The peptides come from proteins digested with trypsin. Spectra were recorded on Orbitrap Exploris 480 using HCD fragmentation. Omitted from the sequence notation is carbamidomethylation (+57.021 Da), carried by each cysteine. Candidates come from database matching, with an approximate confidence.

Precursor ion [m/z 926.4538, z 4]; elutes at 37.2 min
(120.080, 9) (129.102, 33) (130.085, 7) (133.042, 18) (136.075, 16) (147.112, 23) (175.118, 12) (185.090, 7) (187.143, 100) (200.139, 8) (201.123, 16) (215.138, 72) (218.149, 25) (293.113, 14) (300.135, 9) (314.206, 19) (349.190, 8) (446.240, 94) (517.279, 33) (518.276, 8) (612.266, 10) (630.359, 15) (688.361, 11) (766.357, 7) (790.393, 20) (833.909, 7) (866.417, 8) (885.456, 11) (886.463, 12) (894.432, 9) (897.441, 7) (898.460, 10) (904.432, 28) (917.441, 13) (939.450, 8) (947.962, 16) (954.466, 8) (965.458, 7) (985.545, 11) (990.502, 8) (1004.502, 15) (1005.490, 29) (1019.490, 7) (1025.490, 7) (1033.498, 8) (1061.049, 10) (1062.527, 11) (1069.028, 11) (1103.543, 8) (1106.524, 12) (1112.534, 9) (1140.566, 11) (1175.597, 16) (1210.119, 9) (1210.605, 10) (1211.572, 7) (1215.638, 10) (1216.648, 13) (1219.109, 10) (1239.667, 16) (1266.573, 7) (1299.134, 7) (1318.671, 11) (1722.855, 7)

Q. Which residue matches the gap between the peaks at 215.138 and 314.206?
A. The peaks are 99.068 apart, matching valine (V) with residue mass 99.068.

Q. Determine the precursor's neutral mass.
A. 3701.786 Da, the result of (m/z minus 1.00728) times 4.

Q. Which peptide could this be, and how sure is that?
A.
1. TIVYNVNHETLTKEDHIISAASCTTNCLAPMAK | 99%

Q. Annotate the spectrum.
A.
129.102  y1-H2O
130.085  y1-NH3
133.042  immonium C(cam)
136.075  immonium Y
147.112  y1
187.143  a2
200.139  y2-H2O
201.123  y2-NH3
215.138  b2
218.149  y2
300.135  internal-APM
314.206  b3
349.190  y3
446.240  y4
517.279  y5
630.359  y6
790.393  y7
866.417  b23^3
904.432  y8
939.450  b16-NH3^2
947.962  b16^2
1004.502  b17^2
1005.490  y9
1061.049  b18^2
1106.524  y10
1175.597  b21^2
1210.119  b22-H2O^2
1210.605  b22-NH3^2
1219.109  b22^2
1266.573  y11
1299.134  b23^2

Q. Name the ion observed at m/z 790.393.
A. m/z 790.393 is identified as y7, representing the last 7 residues (CLAPMAK), charge 1+.

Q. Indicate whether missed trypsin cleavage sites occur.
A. The peptide has 1, after K13.

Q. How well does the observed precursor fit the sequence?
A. The theoretical value, m/z 926.4536, yields a relative error of +0.3 ppm.